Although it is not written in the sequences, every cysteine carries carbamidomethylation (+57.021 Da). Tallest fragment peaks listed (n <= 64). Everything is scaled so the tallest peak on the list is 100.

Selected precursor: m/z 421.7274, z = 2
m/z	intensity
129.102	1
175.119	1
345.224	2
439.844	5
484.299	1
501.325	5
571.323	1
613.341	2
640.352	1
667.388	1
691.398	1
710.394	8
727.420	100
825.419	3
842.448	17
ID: DPERLGR (confidence 99%)
Theoretical neutral mass: 841.4406 Da
Precursor mass error: -0.4 ppm
Matched intensity: 91%
Bond coverage: 4 of 6
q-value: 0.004
From protein: Complement C3 (C3, P01024)
Species: Homo sapiens
Measured neutral mass: 841.440 Da
Order not shown by the fragments: P2-E3, L5-G6
Labelled peaks: 175.119: y1; 345.224: y3; 484.299: y4-NH3; 501.325: y4; 613.341: y5-NH3; 710.394: y6-NH3; 727.420: y6; 842.448: prec

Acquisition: The analysed material came from Homo sapiens. Wound fluid mixed with 8 M urea plus RapiGest, 30 kDa cut-off filtration, filtrate peptides analysed by C18 nanoLC-MS/MS on Orbitrap Fusion or Q Exactive HF-X, top-20 data-dependent acquisition, label free. Conditions of this sample: material: wound fluid; method: Q Exactive HF-X, label free, data-dependent acquisition. Digestion: trypsin.